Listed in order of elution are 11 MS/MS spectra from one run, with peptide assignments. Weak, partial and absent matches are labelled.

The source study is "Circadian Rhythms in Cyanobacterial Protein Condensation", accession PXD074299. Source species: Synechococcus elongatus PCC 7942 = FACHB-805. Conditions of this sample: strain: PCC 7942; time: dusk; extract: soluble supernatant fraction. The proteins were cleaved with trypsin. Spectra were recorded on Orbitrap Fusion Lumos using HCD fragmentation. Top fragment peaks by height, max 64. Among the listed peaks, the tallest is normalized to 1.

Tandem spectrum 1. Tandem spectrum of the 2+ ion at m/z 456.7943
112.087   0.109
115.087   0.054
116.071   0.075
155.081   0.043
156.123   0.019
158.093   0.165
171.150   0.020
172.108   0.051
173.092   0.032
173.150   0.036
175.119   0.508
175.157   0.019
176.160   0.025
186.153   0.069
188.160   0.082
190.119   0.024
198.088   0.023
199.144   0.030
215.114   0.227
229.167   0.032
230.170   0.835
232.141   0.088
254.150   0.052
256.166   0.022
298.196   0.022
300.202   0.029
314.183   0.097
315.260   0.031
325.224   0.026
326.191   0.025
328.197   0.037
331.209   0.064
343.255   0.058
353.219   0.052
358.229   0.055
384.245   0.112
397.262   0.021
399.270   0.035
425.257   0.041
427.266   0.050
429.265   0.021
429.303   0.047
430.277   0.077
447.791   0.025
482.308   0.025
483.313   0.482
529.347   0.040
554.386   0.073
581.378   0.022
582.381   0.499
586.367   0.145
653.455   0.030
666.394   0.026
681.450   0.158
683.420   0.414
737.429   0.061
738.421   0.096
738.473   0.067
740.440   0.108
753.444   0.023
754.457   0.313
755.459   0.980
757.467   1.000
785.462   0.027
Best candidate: [TMT6plex]-PGVVVGR
Probability: 99%
Molecular formula: C38[13C]4H74N11[15N]O10
Theoretical neutral mass: 911.5755 Da
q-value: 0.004
Precursor neutral mass: 911.574 Da
Fragment matches: [(230.170, "cleaved tag"), (175.119, "y1"), (582.381, "b4"), (483.313, "b3"), (215.114, "y2-17"), (158.093, "y1-17"), (681.450, "b5"), (586.367, "y6"), (384.245, "b2"), (112.087, "imm R-17"), (314.183, "y3-17"), (232.141, "y2"), (430.277, "y4"), (554.386, "a4"), (738.473, "b6"), (331.209, "y3"), (529.347, "y5"), (653.455, "a5"), (447.791, "parent-18^2"), (256.166, "internal-GVV")]

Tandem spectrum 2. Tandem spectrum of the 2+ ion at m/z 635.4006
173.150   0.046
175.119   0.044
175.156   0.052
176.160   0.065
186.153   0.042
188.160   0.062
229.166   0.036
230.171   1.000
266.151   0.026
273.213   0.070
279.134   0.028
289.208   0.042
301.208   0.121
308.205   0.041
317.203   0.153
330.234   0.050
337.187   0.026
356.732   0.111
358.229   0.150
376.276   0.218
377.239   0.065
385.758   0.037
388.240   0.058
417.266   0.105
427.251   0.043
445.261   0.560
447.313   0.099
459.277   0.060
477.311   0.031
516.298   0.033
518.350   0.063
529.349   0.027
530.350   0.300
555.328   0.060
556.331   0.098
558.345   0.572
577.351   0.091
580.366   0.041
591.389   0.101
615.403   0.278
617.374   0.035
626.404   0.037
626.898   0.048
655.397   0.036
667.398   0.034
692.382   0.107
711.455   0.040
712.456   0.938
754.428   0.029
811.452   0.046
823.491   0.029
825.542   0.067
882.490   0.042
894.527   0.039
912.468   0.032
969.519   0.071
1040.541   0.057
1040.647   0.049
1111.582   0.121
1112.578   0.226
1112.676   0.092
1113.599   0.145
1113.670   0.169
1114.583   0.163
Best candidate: [TMT6plex]-SQLPPAAK[TMT6plex]
Probability: 99%
Molecular formula: C52[13C]8H102N12[15N]2O15
Theoretical neutral mass: 1268.7858 Da
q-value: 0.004
Precursor neutral mass: 1268.787 Da
Fragment matches: [(230.171, "cleaved tag"), (712.456, "y5"), (558.345, "b3"), (445.261, "b2"), (530.350, "a3"), (615.403, "y4"), (376.276, "y1"), (317.203, "b1"), (356.732, "y5^2"), (417.266, "a2"), (447.313, "y2"), (825.542, "y6"), (518.350, "y3"), (427.251, "b2-18"), (289.208, "a1"), (308.205, "y4^2"), (894.527, "b7"), (655.397, "b4"), (823.491, "b6"), (337.187, "internal-PPAA"), (266.151, "internal-PPA")]

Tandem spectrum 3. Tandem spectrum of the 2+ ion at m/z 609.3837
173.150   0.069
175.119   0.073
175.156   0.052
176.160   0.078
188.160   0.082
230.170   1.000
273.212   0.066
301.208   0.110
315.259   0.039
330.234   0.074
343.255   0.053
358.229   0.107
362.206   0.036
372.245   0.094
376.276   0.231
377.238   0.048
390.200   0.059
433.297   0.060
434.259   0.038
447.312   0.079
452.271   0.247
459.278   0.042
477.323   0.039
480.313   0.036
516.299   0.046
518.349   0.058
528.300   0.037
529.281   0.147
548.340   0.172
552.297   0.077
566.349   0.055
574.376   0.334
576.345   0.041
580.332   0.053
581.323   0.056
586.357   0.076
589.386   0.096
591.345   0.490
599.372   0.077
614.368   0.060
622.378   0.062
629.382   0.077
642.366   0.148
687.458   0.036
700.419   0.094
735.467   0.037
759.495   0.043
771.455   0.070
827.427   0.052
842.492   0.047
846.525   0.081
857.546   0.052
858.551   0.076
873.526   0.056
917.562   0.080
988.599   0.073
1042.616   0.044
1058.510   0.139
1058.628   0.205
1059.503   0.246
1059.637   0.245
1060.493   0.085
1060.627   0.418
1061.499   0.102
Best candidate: [TMT6plex]-AASGLAAAK[TMT6plex]
Probability: 99%
Molecular formula: C48[13C]8H98N12[15N]2O15
Theoretical neutral mass: 1216.7545 Da
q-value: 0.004
Precursor neutral mass: 1216.753 Da
Fragment matches: [(230.170, "cleaved tag"), (376.276, "y1"), (301.208, "b1"), (589.386, "y4"), (372.245, "b2"), (700.419, "b6"), (846.525, "y7"), (917.562, "y8"), (447.312, "y2"), (629.382, "b5"), (771.455, "b7"), (273.212, "a1"), (518.349, "y3"), (842.492, "b8"), (516.299, "b4"), (759.495, "y6"), (459.278, "b3")]

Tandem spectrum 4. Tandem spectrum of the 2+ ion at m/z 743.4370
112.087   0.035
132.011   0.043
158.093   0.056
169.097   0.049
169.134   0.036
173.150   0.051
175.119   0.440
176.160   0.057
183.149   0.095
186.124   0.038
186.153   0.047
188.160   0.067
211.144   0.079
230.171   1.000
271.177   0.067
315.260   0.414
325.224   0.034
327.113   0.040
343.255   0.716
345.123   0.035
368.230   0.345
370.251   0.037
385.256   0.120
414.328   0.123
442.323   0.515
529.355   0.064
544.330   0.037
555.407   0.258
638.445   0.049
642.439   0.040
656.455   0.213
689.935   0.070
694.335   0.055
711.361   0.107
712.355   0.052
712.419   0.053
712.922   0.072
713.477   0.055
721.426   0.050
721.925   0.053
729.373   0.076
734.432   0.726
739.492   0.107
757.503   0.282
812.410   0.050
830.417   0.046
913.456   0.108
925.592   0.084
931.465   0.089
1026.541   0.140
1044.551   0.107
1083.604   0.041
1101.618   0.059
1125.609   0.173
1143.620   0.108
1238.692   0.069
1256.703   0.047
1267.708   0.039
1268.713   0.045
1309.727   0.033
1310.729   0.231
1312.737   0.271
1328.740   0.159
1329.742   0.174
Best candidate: [TMT6plex]-LVLTTP[Oxidation]AC[Carbamidomethyl]PLR
Probability: 75%
Could also be: another sequence or form, 25%
Precursor neutral mass: 1484.859 Da
Fragment matches: [(230.171, "cleaved tag"), (734.432, "parent-18^2"), (343.255, "b1"), (442.323, "b2"), (175.119, "y1"), (315.260, "a1"), (368.230, "y3-17"), (757.503, "b5"), (555.407, "b3"), (656.455, "b4"), (1125.609, "y10-18"), (1026.541, "y9-18"), (414.328, "a2"), (385.256, "y3"), (1143.620, "y10"), (913.456, "y8-18"), (739.492, "b5-18"), (1044.551, "y9"), (183.149, "internal-PL-28"), (931.465, "y8"), (211.144, "internal-PL"), (729.373, "y6"), (271.177, "y2-17"), (1101.618, "b8"), (158.093, "y1-17"), (812.410, "y7-18"), (638.445, "b4-18"), (830.417, "y7"), (1083.604, "b8-18"), (345.123, "internal-P[Oxidation]AC[Carbamidomethyl]"), (112.087, "imm R-17")]

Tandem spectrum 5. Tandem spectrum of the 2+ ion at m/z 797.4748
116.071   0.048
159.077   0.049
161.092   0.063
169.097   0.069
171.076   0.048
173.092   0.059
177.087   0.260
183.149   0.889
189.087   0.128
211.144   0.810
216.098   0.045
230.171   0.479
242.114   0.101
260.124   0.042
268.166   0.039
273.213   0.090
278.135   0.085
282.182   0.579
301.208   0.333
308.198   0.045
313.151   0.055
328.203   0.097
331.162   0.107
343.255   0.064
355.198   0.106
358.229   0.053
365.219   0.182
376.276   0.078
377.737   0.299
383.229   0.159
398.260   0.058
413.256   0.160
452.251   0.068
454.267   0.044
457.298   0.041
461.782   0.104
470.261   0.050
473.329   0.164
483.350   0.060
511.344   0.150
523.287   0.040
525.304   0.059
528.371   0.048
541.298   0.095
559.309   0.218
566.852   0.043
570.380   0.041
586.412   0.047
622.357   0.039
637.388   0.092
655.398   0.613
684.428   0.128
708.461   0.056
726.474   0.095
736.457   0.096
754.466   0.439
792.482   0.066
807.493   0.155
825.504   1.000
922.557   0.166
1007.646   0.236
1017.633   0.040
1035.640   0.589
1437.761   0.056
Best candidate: no peptide assigned
Precursor neutral mass: 1592.935 Da

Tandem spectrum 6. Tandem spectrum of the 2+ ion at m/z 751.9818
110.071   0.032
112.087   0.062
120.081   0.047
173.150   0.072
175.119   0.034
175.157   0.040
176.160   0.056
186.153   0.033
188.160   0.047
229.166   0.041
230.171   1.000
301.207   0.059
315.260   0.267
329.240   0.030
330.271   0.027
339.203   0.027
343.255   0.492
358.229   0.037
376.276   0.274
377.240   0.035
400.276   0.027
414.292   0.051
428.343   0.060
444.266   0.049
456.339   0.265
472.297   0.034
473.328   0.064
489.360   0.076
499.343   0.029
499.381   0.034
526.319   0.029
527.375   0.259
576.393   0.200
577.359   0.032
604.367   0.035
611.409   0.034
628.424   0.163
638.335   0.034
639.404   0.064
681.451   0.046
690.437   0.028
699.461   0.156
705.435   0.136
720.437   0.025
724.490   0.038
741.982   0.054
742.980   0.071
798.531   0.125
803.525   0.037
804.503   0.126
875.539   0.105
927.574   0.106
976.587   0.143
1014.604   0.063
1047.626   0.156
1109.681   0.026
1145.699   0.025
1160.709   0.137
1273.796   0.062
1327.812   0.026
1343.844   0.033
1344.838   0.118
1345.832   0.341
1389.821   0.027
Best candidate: [TMT6plex]-LLATAVQ[Deamidated]SLK[TMT6plex]
Probability: 99%
Molecular formula: C63[13C]8H125N13[15N]2O19
Theoretical neutral mass: 1501.9485 Da
Precursor neutral mass: 1501.949 Da
Fragment matches: [(230.171, "cleaved tag"), (343.255, "b1"), (376.276, "y1"), (315.260, "a1"), (456.339, "b2"), (527.375, "b3"), (576.393, "y3"), (628.424, "b4"), (699.461, "b5"), (1047.626, "y8"), (976.587, "y7"), (1160.709, "y9"), (705.435, "y4"), (804.503, "y5"), (798.531, "b6"), (927.574, "b7"), (875.539, "y6"), (489.360, "y2"), (742.980, "parent-18^2"), (1014.604, "b8"), (428.343, "a2"), (681.451, "b5-18"), (499.381, "a3"), (1109.681, "b9-18")]

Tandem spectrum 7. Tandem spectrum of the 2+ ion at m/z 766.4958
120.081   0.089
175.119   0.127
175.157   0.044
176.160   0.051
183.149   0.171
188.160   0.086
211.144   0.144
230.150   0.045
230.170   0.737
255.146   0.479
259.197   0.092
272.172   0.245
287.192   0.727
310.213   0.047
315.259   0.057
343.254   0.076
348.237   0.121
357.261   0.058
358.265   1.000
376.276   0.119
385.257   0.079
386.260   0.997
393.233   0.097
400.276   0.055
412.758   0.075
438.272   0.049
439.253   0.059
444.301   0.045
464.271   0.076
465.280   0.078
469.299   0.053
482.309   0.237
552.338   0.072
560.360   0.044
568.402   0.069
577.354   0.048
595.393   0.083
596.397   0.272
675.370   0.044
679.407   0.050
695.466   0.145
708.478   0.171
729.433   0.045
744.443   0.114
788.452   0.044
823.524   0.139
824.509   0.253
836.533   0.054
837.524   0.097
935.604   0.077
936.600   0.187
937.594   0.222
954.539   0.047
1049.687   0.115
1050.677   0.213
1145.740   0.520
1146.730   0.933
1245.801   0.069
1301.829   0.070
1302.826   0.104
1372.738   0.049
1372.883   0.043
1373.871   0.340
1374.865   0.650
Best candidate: [TMT6plex]-GVPIVQ[Deamidated]LLPIPR
Probability: 99%
Molecular formula: C70[13C]4H127N16[15N]O17
Theoretical neutral mass: 1530.9700 Da
Precursor neutral mass: 1530.977 Da
Fragment matches: [(358.265, "a2"), (386.260, "b2"), (1146.730, "y10"), (230.170, "cleaved tag"), (287.192, "b1"), (255.146, "y2-17"), (596.397, "b4"), (824.509, "b6"), (272.172, "y2"), (482.309, "y4"), (937.594, "b7"), (1050.677, "b8"), (183.149, "internal-PI-28"), (708.478, "y6"), (695.466, "b5"), (211.144, "internal-PI"), (175.119, "y1"), (837.524, "y7"), (259.197, "a1"), (595.393, "y5"), (385.257, "y3"), (465.280, "y4-17"), (552.338, "internal-PIVQ[Deamidated]L"), (1245.801, "y11"), (568.402, "a4"), (439.253, "internal-PIVQ[Deamidated]"), (310.213, "internal-VPI")]

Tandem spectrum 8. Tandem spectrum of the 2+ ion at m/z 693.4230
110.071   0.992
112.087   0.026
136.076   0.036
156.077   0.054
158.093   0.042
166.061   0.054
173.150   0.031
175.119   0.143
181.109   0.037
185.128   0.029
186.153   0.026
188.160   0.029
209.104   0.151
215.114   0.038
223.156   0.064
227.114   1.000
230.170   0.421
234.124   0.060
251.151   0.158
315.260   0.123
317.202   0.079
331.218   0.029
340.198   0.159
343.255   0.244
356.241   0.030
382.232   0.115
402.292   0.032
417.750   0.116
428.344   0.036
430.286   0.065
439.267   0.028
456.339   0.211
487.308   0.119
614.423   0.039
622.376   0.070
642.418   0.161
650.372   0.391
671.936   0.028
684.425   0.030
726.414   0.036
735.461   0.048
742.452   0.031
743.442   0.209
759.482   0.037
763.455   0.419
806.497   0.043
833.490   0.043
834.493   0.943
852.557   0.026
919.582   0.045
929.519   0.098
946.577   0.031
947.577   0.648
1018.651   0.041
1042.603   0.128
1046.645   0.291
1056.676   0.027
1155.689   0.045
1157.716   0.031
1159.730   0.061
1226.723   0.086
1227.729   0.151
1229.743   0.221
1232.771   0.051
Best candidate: [TMT6plex]-SLGYLALVLHA
Probability: 99%
Molecular formula: C63[13C]4H109N14[15N]O16
Theoretical neutral mass: 1384.8281 Da
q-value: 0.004
Precursor neutral mass: 1384.831 Da
Fragment matches: [(227.114, "y2"), (110.071, "imm H"), (834.493, "b6"), (947.577, "b7"), (230.170, "cleaved tag"), (763.455, "b5"), (650.372, "b4"), (1046.645, "b8"), (340.198, "y3"), (251.151, "internal-LH"), (209.104, "y2-18"), (487.308, "b3"), (317.202, "b1"), (622.376, "a4"), (430.286, "b2"), (223.156, "internal-LH-28"), (1159.730, "b9"), (735.461, "a5"), (919.582, "a7"), (806.497, "a6"), (1018.651, "a8"), (136.076, "imm Y"), (402.292, "a2"), (185.128, "internal-LA"), (439.267, "y4")]

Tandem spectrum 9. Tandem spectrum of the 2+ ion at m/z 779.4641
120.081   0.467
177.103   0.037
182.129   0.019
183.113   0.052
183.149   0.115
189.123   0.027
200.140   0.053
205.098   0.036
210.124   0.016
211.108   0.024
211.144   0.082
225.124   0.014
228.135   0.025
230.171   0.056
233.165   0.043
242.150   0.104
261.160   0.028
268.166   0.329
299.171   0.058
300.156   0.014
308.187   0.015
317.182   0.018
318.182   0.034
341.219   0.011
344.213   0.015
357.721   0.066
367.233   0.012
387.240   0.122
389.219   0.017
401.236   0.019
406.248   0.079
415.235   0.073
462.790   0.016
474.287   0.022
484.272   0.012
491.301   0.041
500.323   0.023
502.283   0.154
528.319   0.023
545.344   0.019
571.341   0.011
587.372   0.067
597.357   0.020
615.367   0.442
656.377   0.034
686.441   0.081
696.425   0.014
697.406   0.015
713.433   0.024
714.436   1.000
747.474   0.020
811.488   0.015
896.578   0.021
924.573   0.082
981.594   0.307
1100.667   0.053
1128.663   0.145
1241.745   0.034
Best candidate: [TMT6plex]-NGTIVPLGFLQVA
Probability: 99%
Molecular formula: C70[13C]4H121N16[15N]O19
Theoretical neutral mass: 1556.9129 Da
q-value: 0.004
Precursor neutral mass: 1556.914 Da
Fragment matches: [(714.436, "b5"), (120.081, "imm F"), (615.367, "b4"), (268.166, "internal-PLG"), (981.594, "b8"), (502.283, "b3"), (1128.663, "b9"), (183.149, "internal-PL-28"), (242.150, "internal-LQ"), (211.144, "internal-PL"), (924.573, "b7"), (686.441, "a5"), (415.235, "internal-PLGF"), (587.372, "a4"), (299.171, "y3-18"), (230.171, "cleaved tag"), (200.140, "internal-QV-28"), (1100.667, "a9"), (233.165, "internal-FL-28"), (177.103, "internal-GF-28"), (205.098, "internal-GF"), (318.182, "internal-LGF"), (656.377, "internal-PLGFLQ"), (1241.745, "b10"), (261.160, "internal-FL"), (189.123, "y2"), (228.135, "internal-QV"), (528.319, "internal-PLGFL"), (474.287, "a3"), (896.578, "a7"), (597.357, "b4-18"), (401.236, "b2"), (317.182, "y3"), (389.219, "internal-FLQ"), (811.488, "b6"), (344.213, "b1"), (697.406, "b5-17"), (696.425, "b5-18"), (300.156, "y3-17"), (367.233, "internal-VPLG"), (484.272, "b3-18"), (341.219, "internal-LQV")]

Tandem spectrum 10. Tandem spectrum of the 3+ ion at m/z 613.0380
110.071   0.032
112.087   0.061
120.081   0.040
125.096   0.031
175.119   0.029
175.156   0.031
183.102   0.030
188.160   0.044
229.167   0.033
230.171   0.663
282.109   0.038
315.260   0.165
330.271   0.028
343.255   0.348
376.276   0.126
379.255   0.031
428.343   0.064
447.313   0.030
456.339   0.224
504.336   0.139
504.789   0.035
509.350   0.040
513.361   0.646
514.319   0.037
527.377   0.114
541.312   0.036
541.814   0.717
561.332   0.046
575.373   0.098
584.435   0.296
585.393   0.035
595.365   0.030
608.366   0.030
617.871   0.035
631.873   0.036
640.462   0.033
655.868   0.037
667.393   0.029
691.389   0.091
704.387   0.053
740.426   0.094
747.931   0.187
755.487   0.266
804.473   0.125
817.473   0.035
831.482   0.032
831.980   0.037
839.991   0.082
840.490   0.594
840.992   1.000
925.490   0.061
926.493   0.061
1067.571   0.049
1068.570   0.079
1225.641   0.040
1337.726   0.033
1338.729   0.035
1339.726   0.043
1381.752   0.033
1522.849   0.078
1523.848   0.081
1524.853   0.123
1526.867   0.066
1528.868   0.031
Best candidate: not identified
Precursor neutral mass: 1836.092 Da

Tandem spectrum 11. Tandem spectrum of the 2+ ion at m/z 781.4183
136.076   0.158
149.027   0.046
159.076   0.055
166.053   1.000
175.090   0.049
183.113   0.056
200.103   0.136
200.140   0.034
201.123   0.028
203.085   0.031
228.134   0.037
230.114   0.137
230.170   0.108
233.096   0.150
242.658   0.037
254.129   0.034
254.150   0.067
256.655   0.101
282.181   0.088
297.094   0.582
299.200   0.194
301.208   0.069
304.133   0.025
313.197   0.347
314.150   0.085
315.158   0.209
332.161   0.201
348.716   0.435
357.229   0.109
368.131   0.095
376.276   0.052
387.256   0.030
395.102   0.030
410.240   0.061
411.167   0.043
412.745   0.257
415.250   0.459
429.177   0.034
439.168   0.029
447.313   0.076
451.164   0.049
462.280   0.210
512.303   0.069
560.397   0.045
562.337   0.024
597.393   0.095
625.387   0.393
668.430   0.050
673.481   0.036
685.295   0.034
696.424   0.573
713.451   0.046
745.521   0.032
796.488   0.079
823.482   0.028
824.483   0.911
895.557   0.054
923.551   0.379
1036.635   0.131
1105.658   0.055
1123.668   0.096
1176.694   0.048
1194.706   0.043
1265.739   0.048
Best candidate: [TMT6plex]-ANPLAQVLSAAMM[Oxidation]
Probability: 80%
Could also be: [TMT6plex]-ANPLAQVLSAAM[Oxidation]M, 20%
The peaks do not settle the modification site.
Precursor neutral mass: 1560.822 Da
Fragment matches (best match): [(166.053, "y1"), (824.483, "b6"), (297.094, "y2"), (696.424, "b5"), (415.250, "b2"), (625.387, "b4"), (923.551, "b7"), (233.096, "y2-64"), (230.114, "internal-SAA"), (200.103, "internal-AQ"), (1036.635, "b8"), (230.170, "cleaved tag"), (1123.668, "b9"), (368.131, "y3"), (597.393, "a4"), (282.181, "internal-PLA"), (796.488, "a6"), (512.303, "b3"), (301.208, "b1"), (410.240, "internal-PLAQ"), (183.113, "internal-LS-18"), (159.076, "internal-SA"), (1105.658, "b9-18"), (895.557, "a7"), (668.430, "a5"), (175.090, "internal-AM-28"), (1265.739, "b11"), (1176.694, "b10-18"), (1194.706, "b10"), (228.134, "internal-QV"), (200.140, "internal-QV-28"), (203.085, "internal-AM"), (387.256, "a2"), (439.168, "y4"), (201.123, "internal-LS"), (304.133, "y3-64")]